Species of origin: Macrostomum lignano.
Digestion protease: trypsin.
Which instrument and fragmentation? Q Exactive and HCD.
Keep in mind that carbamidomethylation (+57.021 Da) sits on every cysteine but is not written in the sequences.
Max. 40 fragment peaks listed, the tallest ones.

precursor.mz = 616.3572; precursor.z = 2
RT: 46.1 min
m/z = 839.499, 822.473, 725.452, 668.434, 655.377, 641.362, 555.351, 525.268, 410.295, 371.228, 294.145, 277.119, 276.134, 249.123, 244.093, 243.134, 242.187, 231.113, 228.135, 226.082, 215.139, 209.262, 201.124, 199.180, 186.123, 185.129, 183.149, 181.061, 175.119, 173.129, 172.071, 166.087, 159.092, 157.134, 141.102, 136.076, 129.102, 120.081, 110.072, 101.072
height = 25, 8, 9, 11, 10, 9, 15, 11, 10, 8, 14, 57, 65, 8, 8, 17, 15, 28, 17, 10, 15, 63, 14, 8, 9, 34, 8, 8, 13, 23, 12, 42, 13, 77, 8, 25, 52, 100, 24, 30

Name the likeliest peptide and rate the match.
ALLKEIGNVQF
Chance of being right: 99%

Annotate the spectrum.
[(101.072, "imm Q"), (120.081, "imm F"), (157.134, "a2"), (166.087, "y1"), (172.071, "internal GN"), (185.129, "b2"), (215.139, "internal EI-CO"), (228.135, "internal VQ"), (242.187, "internal LK"), (243.134, "internal EI"), (276.134, "y2-H2O"), (277.119, "y2-NH3"), (294.145, "y2"), (371.228, "internal LKE"), (555.351, "b5"), (668.434, "b6"), (725.452, "b7"), (822.473, "b8-NH3"), (839.499, "b8")]

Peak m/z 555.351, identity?
That's b5 at m/z 555.351, in other words the first 5 residues (ALLKE), charge 1+.

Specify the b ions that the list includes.
b2, b5, b6, b7 and b8.